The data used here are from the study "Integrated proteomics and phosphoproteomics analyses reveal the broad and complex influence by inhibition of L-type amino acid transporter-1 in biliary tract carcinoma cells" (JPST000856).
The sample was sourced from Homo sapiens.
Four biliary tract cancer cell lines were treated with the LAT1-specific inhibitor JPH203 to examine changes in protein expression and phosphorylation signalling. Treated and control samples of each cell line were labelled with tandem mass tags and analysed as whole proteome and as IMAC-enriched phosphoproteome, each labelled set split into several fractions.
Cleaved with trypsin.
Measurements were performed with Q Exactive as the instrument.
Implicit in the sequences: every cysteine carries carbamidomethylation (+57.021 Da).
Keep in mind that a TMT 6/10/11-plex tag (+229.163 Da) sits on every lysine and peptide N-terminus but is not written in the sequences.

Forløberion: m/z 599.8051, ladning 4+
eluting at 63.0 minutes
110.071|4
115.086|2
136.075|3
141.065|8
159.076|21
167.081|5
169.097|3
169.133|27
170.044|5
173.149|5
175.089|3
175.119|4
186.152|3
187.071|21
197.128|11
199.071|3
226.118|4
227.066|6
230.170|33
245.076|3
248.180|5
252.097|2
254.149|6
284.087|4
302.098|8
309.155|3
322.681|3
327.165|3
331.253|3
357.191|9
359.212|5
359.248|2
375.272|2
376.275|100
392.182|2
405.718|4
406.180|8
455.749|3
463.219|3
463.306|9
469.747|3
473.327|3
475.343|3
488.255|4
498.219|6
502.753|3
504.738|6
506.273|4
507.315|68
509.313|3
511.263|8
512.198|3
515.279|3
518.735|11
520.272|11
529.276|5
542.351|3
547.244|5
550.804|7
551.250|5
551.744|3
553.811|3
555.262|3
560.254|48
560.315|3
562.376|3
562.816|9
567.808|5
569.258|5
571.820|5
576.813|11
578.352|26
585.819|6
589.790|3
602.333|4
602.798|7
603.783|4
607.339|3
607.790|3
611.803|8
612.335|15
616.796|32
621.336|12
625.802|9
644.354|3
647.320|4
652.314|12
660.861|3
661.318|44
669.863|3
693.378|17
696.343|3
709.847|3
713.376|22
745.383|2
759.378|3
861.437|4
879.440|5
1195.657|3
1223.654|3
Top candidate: EERS(ph)PQTLAPVGEDAMK (99%)
PTMs: phosphorylation on S4 | Molecular formula: C93[13C]8H169N24[15N]2O36PS | Theoretical neutral mass: 2395.1860 Da | Explained intensity: 76% | Cleavages seen: 14 of 16 | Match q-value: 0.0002 | Protein: Symplekin (SYMPK, Q92797) | Taxon: Homo sapiens
Peak identities:
- 159.08: int(GE-CO)
- 169.10: int(AP)
- 169.13: int(PV-CO)
- 187.07: int(GE)
- 197.13: int(PV)
- 226.12: int(PQ)
- 227.07: int(ED-H2O)
- 230.17: intact tag
- 245.08: int(ED)
- 254.15: int(PVG)
- 284.09: int(GED-H2O)
- 302.10: int(GED)
- 309.16: int(PQT-H2O)
- 322.68: b3++
- 327.17: int(PQT)
- 357.19: b4-H3PO4++
- 359.21: b1
- 359.25: y1-NH3
- 376.28: y1
- 405.72: b5-H3PO4++
- 406.18: b4++
- 469.75: b6-H3PO4++
- 488.26: b2
- 498.22: int(PVGED)
- 507.32: y2
- 518.74: b6++
- 520.27: b7-H3PO4++
- 529.28: y8-H2O++
- 560.25: b7-H2O++
- 569.26: b7++
- 576.81: b8-H3PO4++
- 578.35: y3
- 612.34: b9-H3PO4++
- 616.80: b8-H2O++
- 621.34: y10-H2O++
- 625.80: b8++
- 644.35: b3
- 652.31: b9-H2O++
- 660.86: b10-H3PO4++
- 661.32: b9++
- 693.38: y4
- 709.85: b10++
- 713.38: b4-H3PO4
- 759.38: b11++
- 861.44: y6-H2O
- 879.44: y6
- 1223.65: b9-H3PO4